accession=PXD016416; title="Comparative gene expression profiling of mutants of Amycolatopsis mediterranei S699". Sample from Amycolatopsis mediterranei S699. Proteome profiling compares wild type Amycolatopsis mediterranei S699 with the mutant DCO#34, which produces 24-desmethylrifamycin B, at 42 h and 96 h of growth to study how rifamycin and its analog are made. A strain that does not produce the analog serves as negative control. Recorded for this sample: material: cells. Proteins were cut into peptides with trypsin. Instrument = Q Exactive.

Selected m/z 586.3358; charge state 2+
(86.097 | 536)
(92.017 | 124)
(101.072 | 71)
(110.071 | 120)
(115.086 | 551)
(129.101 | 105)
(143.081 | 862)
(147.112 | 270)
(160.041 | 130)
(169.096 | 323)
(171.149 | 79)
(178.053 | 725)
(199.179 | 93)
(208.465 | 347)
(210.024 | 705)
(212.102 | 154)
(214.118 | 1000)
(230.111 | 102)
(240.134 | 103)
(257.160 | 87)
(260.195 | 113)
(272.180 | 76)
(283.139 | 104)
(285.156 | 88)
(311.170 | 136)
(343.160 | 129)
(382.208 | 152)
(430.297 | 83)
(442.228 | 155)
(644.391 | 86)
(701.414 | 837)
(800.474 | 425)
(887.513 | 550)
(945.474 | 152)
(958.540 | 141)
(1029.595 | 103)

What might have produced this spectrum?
{"AAAASVGVDAVLK": "near certain, 99%"}

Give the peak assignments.
mz,ion
86.097,imm L/I
115.086,a2+
129.101,y1-H2O+
143.081,b2+
147.112,y1+
212.102,int. AAS-H2O
214.118,b3+
230.111,int. AAS
257.160,a4+
260.195,y2+
285.156,b4+
343.160,int. GVDA
430.297,y4+
644.391,y6+
701.414,y7+
800.474,y8+
887.513,y9+
958.540,y10+
1029.595,y11+

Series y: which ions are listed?
y1, y2, y4, y6, y7, y8, y9, y10 and y11.

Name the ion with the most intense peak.
The signal at m/z 214.118 is annotated b3+: the first 3 residues (AAA), charge 1+.

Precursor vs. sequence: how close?
By calculation the m/z is 586.3377, which means an error of -3.2 ppm.